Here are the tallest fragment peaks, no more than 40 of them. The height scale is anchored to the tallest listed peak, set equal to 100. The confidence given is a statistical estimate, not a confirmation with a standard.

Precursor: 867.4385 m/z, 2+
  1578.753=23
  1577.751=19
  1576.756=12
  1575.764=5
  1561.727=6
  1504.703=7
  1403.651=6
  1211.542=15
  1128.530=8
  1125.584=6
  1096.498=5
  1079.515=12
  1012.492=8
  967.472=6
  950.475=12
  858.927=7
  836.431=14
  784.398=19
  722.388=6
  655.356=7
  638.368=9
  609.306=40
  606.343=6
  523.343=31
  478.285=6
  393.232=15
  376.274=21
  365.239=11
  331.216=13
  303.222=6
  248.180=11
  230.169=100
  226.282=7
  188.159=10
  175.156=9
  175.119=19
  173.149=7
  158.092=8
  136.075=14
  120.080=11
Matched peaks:
mz,ion
376.274,y1 +K[+229.1629]
523.343,y2 +F
638.368,y3 +D
1012.492,y6 +NME
1125.584,y7 +I
393.232,b1 +[+229.1629]-Y
609.306,b3 +TD
722.388,b4 +I
836.431,b5 +N
967.472,b6 +M
1211.542,b8 +ED
365.239,a1
858.927,p-NH3 2+
120.080,imm(F)
136.075,imm(Y)
230.169,tag ion
Proposed sequence: [+229.1629]-YTDINMEDFK[+229.1629] - 90%
Theoretical neutral mass: 1732.8748 Da | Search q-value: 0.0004 | Organism: Homo sapiens | Order taken from the database: T2-D3

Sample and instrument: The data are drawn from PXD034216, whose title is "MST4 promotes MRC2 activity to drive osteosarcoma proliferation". The origin of the sample is Homo sapiens. Recorded for this sample: strain: SaOS-2; material: osteosarcoma cells; tmt mix: MST4 overexpression and empty vector control, three replicates each. For digestion, trypsin was used. Fragmentation was carried out by HCD, with Orbitrap Fusion as the instrument.